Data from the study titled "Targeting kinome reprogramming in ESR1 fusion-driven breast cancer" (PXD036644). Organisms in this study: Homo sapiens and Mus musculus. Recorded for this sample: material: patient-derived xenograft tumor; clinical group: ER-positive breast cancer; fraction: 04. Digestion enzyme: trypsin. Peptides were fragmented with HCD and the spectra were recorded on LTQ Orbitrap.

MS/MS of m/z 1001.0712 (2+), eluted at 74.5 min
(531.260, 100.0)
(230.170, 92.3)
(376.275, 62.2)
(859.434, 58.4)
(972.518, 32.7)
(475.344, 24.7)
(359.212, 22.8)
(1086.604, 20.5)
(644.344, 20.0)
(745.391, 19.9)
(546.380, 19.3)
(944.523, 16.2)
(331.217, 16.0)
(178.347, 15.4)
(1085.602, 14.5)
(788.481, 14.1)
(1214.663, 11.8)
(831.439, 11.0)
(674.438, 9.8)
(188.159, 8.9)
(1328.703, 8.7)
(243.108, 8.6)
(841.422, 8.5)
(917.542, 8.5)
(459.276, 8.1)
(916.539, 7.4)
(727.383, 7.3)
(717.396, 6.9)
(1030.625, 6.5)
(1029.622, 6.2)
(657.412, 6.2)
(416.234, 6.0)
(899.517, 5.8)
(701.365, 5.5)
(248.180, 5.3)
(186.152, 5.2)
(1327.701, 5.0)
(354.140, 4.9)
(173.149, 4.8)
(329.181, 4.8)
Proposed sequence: [TMT6plex]-EGDLTNLLQNQAVK[TMT6plex] [99%]
Mods: a TMT 6/10/11-plex tag on the N-terminus and a TMT 6/10/11-plex tag on K14 | Chemical formula: C81[13C]8H151N21[15N]2O28 | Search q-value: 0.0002 | Protein match: Fanconi anemia group I protein (FANCI, Q9NVI1) | Position in protein: 26-39 | Taxon: Homo sapiens
What each peak is: 531.260 (b3), 230.170 (intact tag), 376.275 (y1), 859.434 (b6), 972.518 (b7), 475.344 (y2), 359.212 (b1), 644.344 (b4), 745.391 (b5), 546.380 (y3), 944.523 (a7), 331.217 (a1), 1085.602 (b8), 788.481 (y5), 831.439 (a6), 674.438 (y4), 243.108 (internal QN), 841.422 (b6-H2O), 917.542 (y6 M+1), 916.539 (y6), 727.383 (b5-H2O), 717.396 (a5), 1030.625 (y7 M+1), 1029.622 (y7), 657.412 (y4-NH3), 416.234 (b2), 899.517 (y6-NH3), 1327.701 (b10), 329.181 (internal LTN)